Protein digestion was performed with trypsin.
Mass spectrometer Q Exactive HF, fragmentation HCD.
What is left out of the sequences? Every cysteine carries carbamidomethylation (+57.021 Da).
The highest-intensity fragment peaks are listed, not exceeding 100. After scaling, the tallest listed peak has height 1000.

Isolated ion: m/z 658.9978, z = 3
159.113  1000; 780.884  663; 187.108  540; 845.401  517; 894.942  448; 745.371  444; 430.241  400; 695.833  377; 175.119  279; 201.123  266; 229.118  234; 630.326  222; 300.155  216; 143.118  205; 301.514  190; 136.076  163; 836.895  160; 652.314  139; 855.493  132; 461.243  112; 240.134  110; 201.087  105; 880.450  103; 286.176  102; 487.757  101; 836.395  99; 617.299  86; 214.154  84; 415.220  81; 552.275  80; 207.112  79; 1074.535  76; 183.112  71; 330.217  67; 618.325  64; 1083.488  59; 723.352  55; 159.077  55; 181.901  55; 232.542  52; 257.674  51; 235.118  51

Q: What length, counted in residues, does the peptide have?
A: It contains 18 residues.

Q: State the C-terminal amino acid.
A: That is arginine (R).

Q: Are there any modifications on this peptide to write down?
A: No, nothing to report.

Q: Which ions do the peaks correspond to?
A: [(159.08, "int(SA)"), (159.11, "a2"), (175.12, "y1"), (187.11, "b2"), (201.09, "int(EA)"), (201.12, "int(VE-CO)"), (229.12, "int(VE)"), (286.18, "b3"), (300.16, "int(VEA)"), (415.22, "b4"), (430.24, "y7(2+)"), (461.24, "y4"), (487.76, "y8(2+)"), (552.28, "y9(2+)"), (652.31, "y11(2+)"), (695.83, "y12(2+)"), (745.37, "y13(2+)"), (780.88, "y14(2+)"), (836.40, "y15-H2O(2+)"), (836.90, "b16(2+)"), (845.40, "y15(2+)"), (894.94, "y16(2+)")]

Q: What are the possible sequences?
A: SVVEAVSAEEDLRESAQR, probability 99%

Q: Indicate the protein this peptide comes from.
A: histidine kinase (OGH68_12040, A0ABY6I571), residues 131 to 148.